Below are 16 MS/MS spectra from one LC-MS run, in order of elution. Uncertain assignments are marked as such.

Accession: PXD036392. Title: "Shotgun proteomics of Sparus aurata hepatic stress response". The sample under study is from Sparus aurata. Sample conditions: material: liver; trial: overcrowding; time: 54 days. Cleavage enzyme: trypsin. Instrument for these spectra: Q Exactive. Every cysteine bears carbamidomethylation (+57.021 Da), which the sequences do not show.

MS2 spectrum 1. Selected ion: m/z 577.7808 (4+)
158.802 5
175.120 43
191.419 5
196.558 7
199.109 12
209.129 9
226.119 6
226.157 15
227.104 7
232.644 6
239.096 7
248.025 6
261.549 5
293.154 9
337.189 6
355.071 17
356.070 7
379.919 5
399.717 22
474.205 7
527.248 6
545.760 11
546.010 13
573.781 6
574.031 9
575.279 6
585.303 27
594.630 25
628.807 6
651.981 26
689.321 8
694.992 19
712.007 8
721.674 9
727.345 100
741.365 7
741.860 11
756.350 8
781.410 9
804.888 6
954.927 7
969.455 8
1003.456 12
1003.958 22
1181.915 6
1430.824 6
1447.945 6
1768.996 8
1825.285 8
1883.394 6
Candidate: KPEGDGSRPQGSQGEGRPPTDR [90%]
Share of listed intensity explained: 64%
Bond coverage: 9 of 21
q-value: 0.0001
Protein match: SERPINE1 mRNA binding protein 1a (SERBP1, A0A671W122)
Peak assignments: y1+ 175.120, int. PT 199.109, b2-NH3+ 209.129, int. PQ 226.119, b2+ 226.157, int. PE 227.104, y5++ 293.154, b3-H2O+ 337.189, y7++ 399.717, b5+ 527.248, y21++++ 545.760, y21++++ iso1 546.010, b17+++ 575.279, y5+ 585.303, y17+++ 594.630, y12++ 628.807, y19+++ 651.981, y20+++ 694.992, b21+++ 712.007, y21+++ 727.345, y14++ 741.365, y14++ iso1 741.860

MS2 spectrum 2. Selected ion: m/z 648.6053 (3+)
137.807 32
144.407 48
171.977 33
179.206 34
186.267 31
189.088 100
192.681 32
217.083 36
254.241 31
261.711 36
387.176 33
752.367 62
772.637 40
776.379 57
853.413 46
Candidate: SENEEM(ox)ETTTEEGKGEK [60%]; or something unlisted [40%]
Peak assignments: a2+ 189.088, b2+ 217.083, y7+ 776.379

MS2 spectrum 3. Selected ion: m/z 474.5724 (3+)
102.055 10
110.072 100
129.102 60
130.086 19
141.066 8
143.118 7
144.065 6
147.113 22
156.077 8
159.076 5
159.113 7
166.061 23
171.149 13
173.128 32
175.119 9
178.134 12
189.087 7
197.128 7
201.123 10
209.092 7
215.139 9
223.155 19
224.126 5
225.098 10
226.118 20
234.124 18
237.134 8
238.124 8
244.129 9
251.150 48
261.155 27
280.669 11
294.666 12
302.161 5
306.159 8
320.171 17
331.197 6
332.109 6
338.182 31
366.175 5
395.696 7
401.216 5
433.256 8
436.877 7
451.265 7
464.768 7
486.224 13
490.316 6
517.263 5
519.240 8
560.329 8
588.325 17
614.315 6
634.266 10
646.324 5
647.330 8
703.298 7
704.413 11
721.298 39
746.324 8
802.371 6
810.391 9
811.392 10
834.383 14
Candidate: LHSIHLSDEENK [99%]
Share of listed intensity explained: 64%
Bond coverage: 10 of 11
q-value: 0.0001
Protein match: 6-pyruvoyl tetrahydrobiopterin synthase (PTS, A0A671V752)
Peak assignments: E immonium 102.055, H immonium 110.072, y1-H2O+ 129.102, y1-NH3+ 130.086, y1+ 147.113, int. SI-CO 173.128, int. SI 201.123, a2+ 223.155, int. HS 225.098, y2-NH3+ 244.129, b2+ 251.150, y2+ 261.155, b5++ 294.666, b3-H2O+ 320.171, int. SDE 332.109, b3+ 338.182, b4-H2O+ 433.256, y11+++ 436.877, b4+ 451.265, y8++ 486.224, y4+ 519.240, a5+ 560.329, b5+ 588.325, y5+ 634.266, y6+ 721.298, y7+ 834.383

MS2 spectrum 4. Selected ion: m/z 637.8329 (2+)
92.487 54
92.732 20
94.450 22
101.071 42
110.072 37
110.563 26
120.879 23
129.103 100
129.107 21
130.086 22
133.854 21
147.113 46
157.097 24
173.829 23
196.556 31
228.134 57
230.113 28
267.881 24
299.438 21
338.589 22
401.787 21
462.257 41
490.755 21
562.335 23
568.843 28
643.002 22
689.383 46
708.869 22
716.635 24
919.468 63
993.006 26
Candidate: AGVQTEAGVTDVK [90%]
Share of listed intensity explained: 42%
Bond coverage: 5 of 12
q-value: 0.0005
Protein match: Methylosome protein WDR77 (wdr77, A0A671TSP8)
Peak assignments: a2+ 101.071, y1-H2O+ 129.103, y1-NH3+ 130.086, y1+ 147.113, b3+ 228.134, y4+ 462.257, y7+ 689.383, y9+ 919.468

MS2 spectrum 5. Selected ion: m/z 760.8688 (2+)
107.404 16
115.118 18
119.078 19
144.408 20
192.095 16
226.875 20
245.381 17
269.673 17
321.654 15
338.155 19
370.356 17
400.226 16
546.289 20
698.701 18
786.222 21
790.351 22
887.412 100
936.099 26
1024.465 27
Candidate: GSAPIAHPEDELER [90%]
Share of listed intensity explained: 42%
Bond coverage: 4 of 13
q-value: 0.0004
Protein match: LIM domain containing preferred translocation partner in lipoma (LPP, A0A671UR65)
Peak assignments: y3-NH3+ 400.226, y4+ 546.289, y6+ 790.351, y7+ 887.412, y8+ 1024.465

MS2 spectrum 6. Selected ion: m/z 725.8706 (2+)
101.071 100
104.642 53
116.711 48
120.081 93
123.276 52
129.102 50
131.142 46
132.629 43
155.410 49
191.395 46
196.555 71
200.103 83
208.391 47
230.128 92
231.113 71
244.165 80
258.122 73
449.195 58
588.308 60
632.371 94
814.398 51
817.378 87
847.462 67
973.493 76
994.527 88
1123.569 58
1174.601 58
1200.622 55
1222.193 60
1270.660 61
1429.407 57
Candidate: AQQEFSQGVLTSR [90%]
Share of listed intensity explained: 29%
Bond coverage: 5 of 12
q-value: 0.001
Protein match: Secretory carrier-associated membrane protein (SCAMP2, A0A671UKU8)
Peak assignments: Q immonium 101.071, F immonium 120.081, b2+ 200.103, y6+ 632.371, y8+ 847.462, y9+ 994.527, y10+ 1123.569

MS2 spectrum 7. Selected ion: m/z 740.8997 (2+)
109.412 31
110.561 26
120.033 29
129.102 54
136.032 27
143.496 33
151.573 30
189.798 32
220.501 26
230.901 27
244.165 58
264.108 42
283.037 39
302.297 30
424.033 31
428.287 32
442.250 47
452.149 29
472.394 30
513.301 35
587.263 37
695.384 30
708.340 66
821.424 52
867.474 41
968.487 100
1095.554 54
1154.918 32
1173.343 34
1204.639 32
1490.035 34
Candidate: KAEAIFIGGGNTFR [60%]; or something unlisted [40%]
Peak assignments: b5+ 513.301, y7+ 708.340, y8+ 821.424, y9+ 968.487

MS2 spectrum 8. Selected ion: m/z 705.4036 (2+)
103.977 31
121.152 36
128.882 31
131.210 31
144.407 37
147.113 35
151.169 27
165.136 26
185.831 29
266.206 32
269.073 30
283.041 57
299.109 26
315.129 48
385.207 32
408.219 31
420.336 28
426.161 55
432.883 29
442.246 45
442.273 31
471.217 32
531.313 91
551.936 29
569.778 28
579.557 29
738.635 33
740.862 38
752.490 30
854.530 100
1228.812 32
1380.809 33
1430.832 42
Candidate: QGEQIPLIPSTVK [90%]
Share of listed intensity explained: 29%
Bond coverage: 4 of 12
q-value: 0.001
Protein match: Monoacylglycerol lipase ABHD6a (ABHD6a, A0A023I9D3)
Peak assignments: y1+ 147.113, b3+ 315.129, int. PSTV 385.207, b4-NH3+ 426.161, y5+ 531.313, y8+ 854.530

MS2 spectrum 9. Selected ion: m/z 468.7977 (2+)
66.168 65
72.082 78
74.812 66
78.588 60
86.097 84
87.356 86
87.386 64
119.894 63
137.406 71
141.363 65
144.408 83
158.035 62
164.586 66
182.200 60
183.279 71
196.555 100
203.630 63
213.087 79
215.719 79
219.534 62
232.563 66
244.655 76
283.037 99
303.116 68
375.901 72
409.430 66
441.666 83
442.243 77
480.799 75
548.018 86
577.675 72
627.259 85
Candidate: DPIIIPLR [60%]; or something unlisted [40%]
Peak assignments: L/I immonium 86.097, b2+ 213.087

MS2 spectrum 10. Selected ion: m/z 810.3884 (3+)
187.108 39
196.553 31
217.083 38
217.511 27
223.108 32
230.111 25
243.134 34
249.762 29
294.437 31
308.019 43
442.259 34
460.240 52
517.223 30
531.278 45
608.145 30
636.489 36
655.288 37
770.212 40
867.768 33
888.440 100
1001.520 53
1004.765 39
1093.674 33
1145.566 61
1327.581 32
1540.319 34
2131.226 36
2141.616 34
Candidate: SETQAPEEEVAIADVTVEAPTDK [60%]; or something unlisted [40%]
Peak assignments: b2+ 217.083, y4+ 460.240, b5+ 517.223, y5+ 531.278, int. PEEEVA 655.288, y11+ 1145.566

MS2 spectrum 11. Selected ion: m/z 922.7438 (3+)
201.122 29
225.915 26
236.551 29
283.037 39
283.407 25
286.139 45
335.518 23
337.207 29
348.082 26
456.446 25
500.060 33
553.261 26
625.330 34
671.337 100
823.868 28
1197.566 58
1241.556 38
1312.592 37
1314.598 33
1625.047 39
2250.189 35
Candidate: GEVFAGGNGFQDFQDGGGYTHTTFTR [60%]; or something unlisted [40%]
Peak assignments: b3+ 286.139, y5+ 625.330, y11+ 1197.566, y12+ 1312.592

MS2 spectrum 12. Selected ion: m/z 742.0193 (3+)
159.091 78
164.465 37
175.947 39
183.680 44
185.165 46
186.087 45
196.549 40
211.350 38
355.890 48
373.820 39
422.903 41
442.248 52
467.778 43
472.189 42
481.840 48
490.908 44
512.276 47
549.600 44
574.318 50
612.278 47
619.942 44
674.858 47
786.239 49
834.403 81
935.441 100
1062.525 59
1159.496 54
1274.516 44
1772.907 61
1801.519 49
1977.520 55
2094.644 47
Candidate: WNTDNTLTTEITMEDQLAK [60%]; or something unlisted [40%]
Peak assignments: W immonium 159.091, y5+ 574.318, y7+ 834.403, y8+ 935.441, b10-NH3+ 1159.496

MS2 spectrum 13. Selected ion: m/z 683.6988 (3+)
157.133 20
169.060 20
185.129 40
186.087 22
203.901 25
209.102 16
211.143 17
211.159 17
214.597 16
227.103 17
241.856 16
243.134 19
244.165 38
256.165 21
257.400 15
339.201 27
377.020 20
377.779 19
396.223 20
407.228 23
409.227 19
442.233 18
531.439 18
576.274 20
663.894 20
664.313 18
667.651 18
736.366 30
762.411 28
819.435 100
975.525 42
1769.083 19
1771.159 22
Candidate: IAAFFGEPIQGVGGAVQYPK [90%]
Share of listed intensity explained: 56%
Bond coverage: 8 of 19
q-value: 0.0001
Protein match: Alanine--glyoxylate aminotransferase 2, mitochondrial (AGXT2, A0A671W0J8)
Peak assignments: a2+ 157.133, b2+ 185.129, int. QG 186.087, int. PI 211.143, int. EP 227.103, y2+ 244.165, b3+ 256.165, int. PIQ 339.201, int. PIQG 396.223, y3+ 407.228, b7+ 736.366, y7+ 762.411, y8+ 819.435, y10+ 975.525

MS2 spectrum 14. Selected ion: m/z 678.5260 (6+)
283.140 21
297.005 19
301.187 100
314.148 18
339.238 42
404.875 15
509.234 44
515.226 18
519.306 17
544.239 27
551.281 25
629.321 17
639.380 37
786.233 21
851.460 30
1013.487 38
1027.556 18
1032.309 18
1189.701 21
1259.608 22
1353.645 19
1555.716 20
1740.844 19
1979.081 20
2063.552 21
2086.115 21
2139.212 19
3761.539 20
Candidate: MLPAMDRPMTLPSFPDVPAGGPEVGVTLPLKPDPQIPGK [60%]; or something unlisted [40%]
Peak assignments: int. PAGG 283.140, y3+ 301.187, int. PLK 339.238, int. PAGGPE 509.234, int. PSFPD 544.239, int. PDPQI 551.281, y6+ 639.380, y8+ 851.460, y11+ 1189.701

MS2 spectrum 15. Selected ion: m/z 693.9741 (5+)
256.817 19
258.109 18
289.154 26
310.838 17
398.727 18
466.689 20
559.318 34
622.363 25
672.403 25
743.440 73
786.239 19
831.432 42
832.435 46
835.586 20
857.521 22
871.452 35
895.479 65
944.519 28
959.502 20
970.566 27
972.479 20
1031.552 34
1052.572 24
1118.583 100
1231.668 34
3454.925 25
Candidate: KHGSVIMAAVGEAIGKIDDLTGALSSLSELHAFK [60%]; or something unlisted [40%]
Peak assignments: int. GEA 258.109, b6+ 622.363, y7+ 831.432, b9+ 895.479, y8+ 944.519, y9+ 1031.552, y10+ 1118.583, y11+ 1231.668

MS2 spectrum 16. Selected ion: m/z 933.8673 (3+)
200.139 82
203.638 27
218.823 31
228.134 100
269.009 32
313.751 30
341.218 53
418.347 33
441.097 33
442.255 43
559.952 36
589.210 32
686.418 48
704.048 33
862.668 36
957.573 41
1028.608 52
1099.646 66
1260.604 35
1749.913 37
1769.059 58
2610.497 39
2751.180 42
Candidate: NIIPYITLSTGAIETLAAIASGLVIER [60%]; or something unlisted [40%]
Peak assignments: a2+ 200.139, b2+ 228.134, b3+ 341.218, y6+ 686.418, y9+ 957.573, y10+ 1028.608, y11+ 1099.646